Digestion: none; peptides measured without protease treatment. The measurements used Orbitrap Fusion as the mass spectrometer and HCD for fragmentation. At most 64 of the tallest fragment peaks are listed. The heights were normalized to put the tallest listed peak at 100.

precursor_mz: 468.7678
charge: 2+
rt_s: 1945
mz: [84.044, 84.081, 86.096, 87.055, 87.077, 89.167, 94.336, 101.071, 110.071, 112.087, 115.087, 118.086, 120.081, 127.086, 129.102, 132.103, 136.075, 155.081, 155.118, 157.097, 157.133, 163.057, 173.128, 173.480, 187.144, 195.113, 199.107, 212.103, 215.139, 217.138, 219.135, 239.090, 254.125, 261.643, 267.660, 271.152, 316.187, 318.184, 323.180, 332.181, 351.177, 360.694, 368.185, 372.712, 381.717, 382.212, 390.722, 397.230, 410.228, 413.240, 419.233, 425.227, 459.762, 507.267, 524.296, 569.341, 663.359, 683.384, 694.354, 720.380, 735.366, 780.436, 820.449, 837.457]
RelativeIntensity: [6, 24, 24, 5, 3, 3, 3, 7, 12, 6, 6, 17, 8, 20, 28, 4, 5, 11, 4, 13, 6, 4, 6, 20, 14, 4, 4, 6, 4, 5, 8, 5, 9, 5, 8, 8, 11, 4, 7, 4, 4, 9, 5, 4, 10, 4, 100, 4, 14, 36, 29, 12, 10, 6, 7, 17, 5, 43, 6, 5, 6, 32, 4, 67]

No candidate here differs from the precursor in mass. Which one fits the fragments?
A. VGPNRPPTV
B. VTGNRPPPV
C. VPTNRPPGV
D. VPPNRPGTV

The answer is A.

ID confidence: 99%
Fragment ions: 390.722 y7++ | 837.457 y8 | 683.384 y6 | 413.240 y4 | 780.436 y7 | 419.233 y8++ | 129.102 a2 | 127.086 int GP-CO | 118.086 y1 | 569.341 y5 | 410.228 b8++ | 157.097 b2 | 425.227 int GPNR | 316.187 y3 | 155.081 int GP | 381.717 y7-H2O++ | 459.762 precursor-H2O++ | 219.135 y2 | 271.152 int NR | 524.296 b5 | 112.087 imm R-NH3 | 212.103 int PN | 507.267 b5-NH3 | 87.055 imm N | 663.359 int PNRPPT | 382.212 y7-NH3++ | 199.107 int PT | 195.113 int PP